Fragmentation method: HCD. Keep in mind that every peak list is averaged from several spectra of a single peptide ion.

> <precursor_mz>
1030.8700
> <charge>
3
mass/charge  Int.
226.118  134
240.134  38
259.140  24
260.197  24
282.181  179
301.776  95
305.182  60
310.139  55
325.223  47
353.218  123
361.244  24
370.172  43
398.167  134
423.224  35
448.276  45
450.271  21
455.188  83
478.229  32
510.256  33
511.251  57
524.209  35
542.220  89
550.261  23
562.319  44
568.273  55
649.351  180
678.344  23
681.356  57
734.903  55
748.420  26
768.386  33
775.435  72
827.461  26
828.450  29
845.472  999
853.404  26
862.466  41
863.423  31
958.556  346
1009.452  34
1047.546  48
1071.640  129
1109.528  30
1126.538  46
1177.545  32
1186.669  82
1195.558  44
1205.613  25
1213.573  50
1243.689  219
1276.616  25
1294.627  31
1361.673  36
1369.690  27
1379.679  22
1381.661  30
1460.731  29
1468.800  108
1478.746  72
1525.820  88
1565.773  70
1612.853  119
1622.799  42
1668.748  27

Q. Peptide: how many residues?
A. 33 residues in total.

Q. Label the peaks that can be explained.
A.
int(PQ): 226.118
y2: 260.197
b3: 282.181
int(PPD): 310.139
a4: 325.223
b4: 353.218
y3: 361.244
int(SGPQ): 370.172
int(PQGD): 398.167
int(PPDL): 423.224
y4: 448.276
b5: 450.271
int(PAPPD): 478.229
int(PPDLS): 510.256
int(PQGDI): 511.251
y5: 562.319
y6: 649.351
y14^2: 734.903
y7: 748.420
b8: 775.435
y8-H2O: 827.461
y8-NH3: 828.450
y8: 845.472
b9: 862.466
y9: 958.556
b12: 1047.546
y10: 1071.640
y11: 1186.669
b14: 1205.613
y12: 1243.689
b16-H2O: 1361.673
y29^2: 1369.690
b16: 1379.679
b17-H2O: 1460.731
y14: 1468.800
b17: 1478.746
y15: 1525.820
b18: 1565.773
y16: 1612.853
b19: 1622.799

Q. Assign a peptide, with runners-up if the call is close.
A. ALPAPPDLSGGAGTSSVSGPQGDILPVSNSTLK
How sure: secure, 99%